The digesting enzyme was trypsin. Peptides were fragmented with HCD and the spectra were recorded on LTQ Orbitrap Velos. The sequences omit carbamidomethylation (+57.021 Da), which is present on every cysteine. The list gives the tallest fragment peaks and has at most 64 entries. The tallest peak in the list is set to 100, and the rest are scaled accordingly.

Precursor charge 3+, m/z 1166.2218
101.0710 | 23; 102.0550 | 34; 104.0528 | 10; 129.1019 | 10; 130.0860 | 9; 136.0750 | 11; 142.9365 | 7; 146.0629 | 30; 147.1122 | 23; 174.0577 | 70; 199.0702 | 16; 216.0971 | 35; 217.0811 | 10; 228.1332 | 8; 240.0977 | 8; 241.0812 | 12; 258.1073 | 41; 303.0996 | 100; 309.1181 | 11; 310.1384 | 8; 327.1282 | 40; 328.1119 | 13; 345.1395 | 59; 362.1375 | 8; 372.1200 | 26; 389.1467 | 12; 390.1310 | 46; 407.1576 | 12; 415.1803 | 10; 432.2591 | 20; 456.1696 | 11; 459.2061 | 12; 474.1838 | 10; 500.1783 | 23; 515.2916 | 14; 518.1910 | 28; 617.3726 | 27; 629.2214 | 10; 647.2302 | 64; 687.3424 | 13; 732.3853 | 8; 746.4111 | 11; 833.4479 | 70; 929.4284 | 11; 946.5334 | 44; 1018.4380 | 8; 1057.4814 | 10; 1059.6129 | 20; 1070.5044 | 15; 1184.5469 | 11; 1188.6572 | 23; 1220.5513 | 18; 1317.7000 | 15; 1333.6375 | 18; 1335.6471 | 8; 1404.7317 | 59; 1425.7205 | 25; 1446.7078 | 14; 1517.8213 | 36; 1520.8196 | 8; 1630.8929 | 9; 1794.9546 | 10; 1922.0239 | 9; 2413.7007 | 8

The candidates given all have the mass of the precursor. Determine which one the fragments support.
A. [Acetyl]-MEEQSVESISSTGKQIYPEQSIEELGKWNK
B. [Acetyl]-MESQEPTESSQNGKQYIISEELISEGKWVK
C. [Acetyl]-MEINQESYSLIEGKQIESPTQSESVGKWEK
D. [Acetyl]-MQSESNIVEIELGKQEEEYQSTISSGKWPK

Answer: B
Matched b and y ion counts: 5 for A, 19 for B, 5 for C and 5 for D.

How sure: very likely
Annotated peaks: 101.07 [imm(Q)], 102.06 [imm(E)], 104.05 [imm(M)], 129.10 [y1-H2O], 130.09 [y1-NH3], 136.08 [imm(Y)], 146.06 [a1], 147.11 [y1], 174.06 [b1], 199.07 [internal ES-H2O], 216.10 [internal SQ], 217.08 [internal ES], 240.10 [internal QE-H2O], 258.11 [internal QE], 303.10 [b2], 327.13 [internal ESQ-H2O], 345.14 [internal ESQ], 362.14 [a3], 372.12 [b3-H2O], 390.13 [b3], 415.18 [internal PTES], 432.26 [y3], 459.21 [internal ISEE], 474.18 [internal ESQE], 500.18 [b4-H2O], 518.19 [b4], 617.37 [y5], 629.22 [b5-H2O], 647.23 [b5], 746.41 [y6], 833.45 [y7], 946.53 [y8], 1059.61 [y9], 1188.66 [y10], 1317.70 [y11], 1404.73 [y12], 1425.72 [y25^2], 1517.82 [y13], 1630.89 [y14], 1922.02 [y16]